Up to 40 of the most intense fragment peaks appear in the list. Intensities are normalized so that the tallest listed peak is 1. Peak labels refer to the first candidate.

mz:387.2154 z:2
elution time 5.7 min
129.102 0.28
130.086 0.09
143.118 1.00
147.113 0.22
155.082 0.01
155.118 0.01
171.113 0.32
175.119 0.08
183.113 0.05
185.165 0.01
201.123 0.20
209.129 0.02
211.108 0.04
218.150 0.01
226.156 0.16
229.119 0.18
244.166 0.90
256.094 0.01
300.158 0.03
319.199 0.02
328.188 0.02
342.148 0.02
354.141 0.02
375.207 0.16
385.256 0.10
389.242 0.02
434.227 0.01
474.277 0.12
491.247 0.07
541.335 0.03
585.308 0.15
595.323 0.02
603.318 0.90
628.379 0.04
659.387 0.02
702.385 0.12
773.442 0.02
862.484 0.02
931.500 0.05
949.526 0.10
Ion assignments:
147.113 → y1
244.166 → y2
375.207 → y3
474.277 → y4
603.318 → y5
702.385 → y6
171.113 → b2
300.158 → b3
129.102 → y1-H2O
130.086 → y1-NH3
226.156 → y2-H2O
585.308 → y5-H2O
143.118 → a2
201.123 → int. VE-CO
211.108 → int. VE-H2O
229.119 → int. VE
328.188 → int. VEV
Best candidate: AVEVMPK
Reliability: 99%
Formula: C34H60N8O10S | Theoretical neutral mass: 772.4153 Da | Backbone bonds with an ion: 6 of 6 | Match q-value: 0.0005 | Order not fixed by the main ion series: none

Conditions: A shotgun proteomics data analysis pipeline and database were developed to identify human-infectious virus species from proteomic data. For evaluation, supernatants of Vero cell cultures infected with three Togaviridae (Rio Negro, Sindbis and Pixuna virus) and a negative sample were analysed. Experimental condition: strain: Vero; material: cell culture supernatant; extract: SP3 bead-based trypsin digest. Proteolytic enzyme: trypsin. Source instrument: Q Exactive.